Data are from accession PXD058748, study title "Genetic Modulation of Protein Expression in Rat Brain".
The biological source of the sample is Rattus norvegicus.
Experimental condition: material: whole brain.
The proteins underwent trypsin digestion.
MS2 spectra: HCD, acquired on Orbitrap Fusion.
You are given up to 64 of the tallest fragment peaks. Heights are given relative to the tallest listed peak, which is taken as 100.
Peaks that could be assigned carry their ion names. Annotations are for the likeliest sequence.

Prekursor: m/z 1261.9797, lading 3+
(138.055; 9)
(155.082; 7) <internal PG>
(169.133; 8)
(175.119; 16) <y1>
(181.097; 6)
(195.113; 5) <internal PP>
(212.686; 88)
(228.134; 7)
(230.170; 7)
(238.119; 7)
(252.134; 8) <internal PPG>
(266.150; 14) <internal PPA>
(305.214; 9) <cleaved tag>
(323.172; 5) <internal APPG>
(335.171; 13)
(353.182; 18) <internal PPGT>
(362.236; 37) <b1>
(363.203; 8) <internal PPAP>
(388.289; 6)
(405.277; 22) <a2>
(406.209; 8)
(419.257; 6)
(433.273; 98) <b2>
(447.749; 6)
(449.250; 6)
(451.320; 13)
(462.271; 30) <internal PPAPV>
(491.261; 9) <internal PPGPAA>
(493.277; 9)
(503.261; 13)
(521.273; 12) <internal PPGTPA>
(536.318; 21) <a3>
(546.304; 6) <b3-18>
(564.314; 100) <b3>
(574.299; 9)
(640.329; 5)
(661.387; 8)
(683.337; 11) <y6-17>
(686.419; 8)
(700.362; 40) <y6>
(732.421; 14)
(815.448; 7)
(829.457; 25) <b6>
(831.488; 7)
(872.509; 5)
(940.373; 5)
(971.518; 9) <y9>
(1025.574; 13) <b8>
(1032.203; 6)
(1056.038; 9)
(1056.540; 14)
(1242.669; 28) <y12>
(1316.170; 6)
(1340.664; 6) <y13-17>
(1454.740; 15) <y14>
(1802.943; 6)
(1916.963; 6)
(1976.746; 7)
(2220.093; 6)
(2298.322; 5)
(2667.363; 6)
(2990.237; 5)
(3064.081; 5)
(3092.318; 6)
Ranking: {"[+304.2071]-GAMPPAPVPPGTPAPPGPAAM[+15.9949]M[+15.9949]PDGTLGLTPPTTER": "probable, 85%", "something else": "outside chance, 15%"}
Modified residues: a TMTpro tag on the N-terminus, oxidation on M21 and oxidation on M22; Intensity explained: 61%; Cleavages seen: 10 of 35; Precursor neutral mass: 3782.917 Da; Order not shown by the fragments: P4-A6, P7-V8, P9-M22, P23-D24, G25-L27, G28-T30, P31-E35